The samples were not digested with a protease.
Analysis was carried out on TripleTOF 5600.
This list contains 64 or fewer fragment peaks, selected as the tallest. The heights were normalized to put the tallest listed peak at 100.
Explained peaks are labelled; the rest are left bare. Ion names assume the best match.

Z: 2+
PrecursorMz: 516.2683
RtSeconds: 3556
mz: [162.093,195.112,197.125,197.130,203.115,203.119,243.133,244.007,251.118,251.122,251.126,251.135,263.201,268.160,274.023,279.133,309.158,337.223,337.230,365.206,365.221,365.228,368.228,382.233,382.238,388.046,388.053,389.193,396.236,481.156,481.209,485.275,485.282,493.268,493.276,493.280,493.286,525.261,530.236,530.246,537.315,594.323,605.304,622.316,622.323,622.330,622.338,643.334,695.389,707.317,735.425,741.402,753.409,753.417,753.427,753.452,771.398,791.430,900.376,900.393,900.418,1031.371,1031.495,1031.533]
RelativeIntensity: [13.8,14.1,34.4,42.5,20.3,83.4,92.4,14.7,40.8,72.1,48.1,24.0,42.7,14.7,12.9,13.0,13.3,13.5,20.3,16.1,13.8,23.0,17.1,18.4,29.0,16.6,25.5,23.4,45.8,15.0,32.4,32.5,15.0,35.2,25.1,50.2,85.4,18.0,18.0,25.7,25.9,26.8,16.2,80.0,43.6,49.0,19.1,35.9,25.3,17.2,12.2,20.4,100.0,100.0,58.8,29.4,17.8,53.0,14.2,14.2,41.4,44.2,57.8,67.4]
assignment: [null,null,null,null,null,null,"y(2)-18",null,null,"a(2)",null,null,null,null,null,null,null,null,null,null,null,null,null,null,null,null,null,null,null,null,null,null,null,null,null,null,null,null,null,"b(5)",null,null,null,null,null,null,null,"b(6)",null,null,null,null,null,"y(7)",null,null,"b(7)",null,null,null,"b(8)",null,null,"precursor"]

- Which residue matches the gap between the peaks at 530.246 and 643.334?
  Gap 113.088: leucine or isoleucine (L/I), residue mass 113.084.

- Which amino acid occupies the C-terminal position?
  That is leucine or isoleucine (L/I).

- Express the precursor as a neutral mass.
  1030.522 Da. Working: subtract the proton mass 1.00728 from the m/z, then multiply by 2.

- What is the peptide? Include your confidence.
  FMPPGLQEL
Conf.: 0.98

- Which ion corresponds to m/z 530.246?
  The peak at m/z 530.246 comes from b(5), that is, the first 5 residues (FMPPG), charge 1+.

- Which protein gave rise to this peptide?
  Serine--tRNA ligase, cytoplasmic (SARS1, P49591), residues 459 to 467.

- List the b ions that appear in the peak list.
  b5, b6, b7 and b8.

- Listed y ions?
  y7.